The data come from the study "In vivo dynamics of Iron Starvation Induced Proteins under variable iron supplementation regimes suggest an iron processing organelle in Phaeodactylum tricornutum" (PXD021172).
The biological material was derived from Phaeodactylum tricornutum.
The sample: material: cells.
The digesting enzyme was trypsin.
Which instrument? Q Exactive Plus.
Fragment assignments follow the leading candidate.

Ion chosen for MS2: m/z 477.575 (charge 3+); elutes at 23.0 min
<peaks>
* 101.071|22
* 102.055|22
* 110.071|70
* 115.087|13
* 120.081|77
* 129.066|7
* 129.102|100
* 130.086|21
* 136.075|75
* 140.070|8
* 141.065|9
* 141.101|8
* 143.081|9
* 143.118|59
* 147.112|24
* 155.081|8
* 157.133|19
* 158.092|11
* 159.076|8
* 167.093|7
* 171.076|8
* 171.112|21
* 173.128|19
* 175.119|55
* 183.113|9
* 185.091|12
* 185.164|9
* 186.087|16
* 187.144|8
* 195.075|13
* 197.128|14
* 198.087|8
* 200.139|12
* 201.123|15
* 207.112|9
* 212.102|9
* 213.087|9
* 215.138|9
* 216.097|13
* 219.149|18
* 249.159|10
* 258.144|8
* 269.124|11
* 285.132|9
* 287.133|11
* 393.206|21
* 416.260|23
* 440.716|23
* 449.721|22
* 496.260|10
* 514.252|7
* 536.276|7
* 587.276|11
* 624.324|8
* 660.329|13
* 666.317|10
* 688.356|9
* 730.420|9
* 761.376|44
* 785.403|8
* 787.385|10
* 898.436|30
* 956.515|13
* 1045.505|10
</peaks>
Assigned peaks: 175.12: y1 | 416.26: y3 | 660.33: y5 | 761.38: y6 | 898.44: y7 | 449.72: y7 2+ | 1045.51: y8 | 666.32: y11 2+ | 171.11: b2 | 158.09: y1-NH3 | 440.72: y7-H2O 2+ | 514.25: y8-H2O 2+ | 143.12: a2 | 269.12: ANT-H2O internal | 287.13: ANT internal | 101.07: imm. Q | 102.06: imm. E | 110.07: imm. H | 120.08: imm. F
Top candidate: VANTFHTEDLQR - fairly confident, 90%
Molecular formula: C61H95N19O21 | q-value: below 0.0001 | Protein: Uncharacterized protein (PHATRDRAFT_44652, B7FUT8) | Residues the ladder does not order: N3-T4, E8-D9, L10-Q11